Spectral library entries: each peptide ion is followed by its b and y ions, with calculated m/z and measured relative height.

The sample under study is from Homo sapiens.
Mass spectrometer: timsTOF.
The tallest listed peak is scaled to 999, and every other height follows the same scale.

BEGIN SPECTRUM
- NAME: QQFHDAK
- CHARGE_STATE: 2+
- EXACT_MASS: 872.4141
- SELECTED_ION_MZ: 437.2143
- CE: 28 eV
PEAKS
218.150/453 "y2";
333.177/262 "y3";
470.236/999 "y4";
617.304/425 "y5";
656.279/340 "b5";
727.316/581 "b6";
745.363/808 "y6"
END SPECTRUM

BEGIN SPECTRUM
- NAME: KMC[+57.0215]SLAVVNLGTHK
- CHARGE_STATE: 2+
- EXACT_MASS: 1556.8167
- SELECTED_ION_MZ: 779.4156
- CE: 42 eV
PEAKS
284.172/782 "y2";
385.219/355 "y3";
420.173/500 "b3";
442.241/887 "y4";
507.205/717 "b4";
555.325/283 "y5";
620.289/598 "b5";
669.368/743 "y6";
691.327/151 "b6";
768.436/999 "y7";
790.395/565 "b7";
867.505/421 "y8";
889.463/388 "b8";
938.542/953 "y9";
1003.506/519 "b9";
1051.626/644 "y10";
1116.590/184 "b10";
1138.658/164 "y11";
1274.660/230 "b12";
1298.688/289 "y12"
END SPECTRUM

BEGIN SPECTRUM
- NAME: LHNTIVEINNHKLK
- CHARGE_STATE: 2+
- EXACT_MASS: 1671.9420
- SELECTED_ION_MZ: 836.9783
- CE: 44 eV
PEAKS
365.193/350 "b3";
466.241/999 "b4";
579.325/513 "b5";
678.393/493 "b6";
866.521/578 "y7";
995.563/856 "y8";
1094.632/506 "y9";
1207.716/409 "y10"
END SPECTRUM

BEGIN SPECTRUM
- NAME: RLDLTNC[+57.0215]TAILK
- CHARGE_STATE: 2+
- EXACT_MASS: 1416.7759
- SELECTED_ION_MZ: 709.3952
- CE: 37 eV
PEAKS
260.197/382 "y2";
373.281/492 "y3";
385.219/478 "b3";
444.318/757 "y4";
498.303/529 "b4";
545.366/360 "y5";
599.351/463 "b5";
713.394/727 "b6";
873.425/228 "b7";
920.487/309 "y8";
974.472/162 "b8";
1033.571/999 "y9";
1045.510/404 "b9";
1148.598/95 "y10";
1158.594/169 "b10"
END SPECTRUM

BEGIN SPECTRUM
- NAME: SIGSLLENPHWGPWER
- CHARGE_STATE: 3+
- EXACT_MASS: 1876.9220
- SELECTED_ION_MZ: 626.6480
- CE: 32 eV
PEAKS
258.145/94 "b3";
484.230/512 "y7^2+";
532.757/879 "y8^2+";
587.294/384 "y4";
589.778/171 "y9^2+";
644.315/307 "y5";
654.299/580 "y10^2+";
710.841/589 "y11^2+";
810.900/717 "y13^2+";
830.394/999 "y6";
839.410/521 "y14^2+";
967.453/495 "y7";
1064.506/700 "y8";
1178.549/393 "y9";
1307.592/324 "y10"
END SPECTRUM